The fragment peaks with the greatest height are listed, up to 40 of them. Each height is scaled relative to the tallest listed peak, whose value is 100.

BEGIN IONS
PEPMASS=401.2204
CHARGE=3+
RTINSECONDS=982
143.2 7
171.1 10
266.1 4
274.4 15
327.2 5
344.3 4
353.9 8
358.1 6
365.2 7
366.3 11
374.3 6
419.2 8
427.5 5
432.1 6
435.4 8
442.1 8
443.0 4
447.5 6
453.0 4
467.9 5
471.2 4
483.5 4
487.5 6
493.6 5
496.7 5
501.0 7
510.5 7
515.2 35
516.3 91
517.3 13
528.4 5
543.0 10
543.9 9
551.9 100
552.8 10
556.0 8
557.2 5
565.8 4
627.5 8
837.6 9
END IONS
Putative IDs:
* VAGHPLAQNER[Label:13C(6)15N(4)]	confident, 99%
Chemical formula: C44[13C]6H82N14[15N]4O16
Theoretical neutral mass: 1200.6239 Da
Precursor mass error: +12.9 ppm
Matched intensity: 52%
Backbone bonds with an ion: 4 of 10
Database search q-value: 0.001
Organism: Mus musculus
Order not fixed by the main ion series: G3-H4, P5-L6, A7-R11
Labelled peaks:
  551.9 y10^2+
  516.3 y9^2+
  171.1 b2
  543.0 y10-H2O^2+
  837.6 y7
  419.2 y7^2+
  627.5 y5
  143.2 a2
  365.2 b4

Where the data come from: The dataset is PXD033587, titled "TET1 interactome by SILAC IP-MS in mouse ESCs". The specimen is from Mus musculus. The sample: material: embryonic stem cells; silac mix: empty vector IP (light) vs Tet1 FLAG IP (heavy). Digestion enzyme: trypsin. The measurements used LTQ Orbitrap Velos as the mass spectrometer and CID for fragmentation. MS2 resolution: low (0.5 m/z tolerance).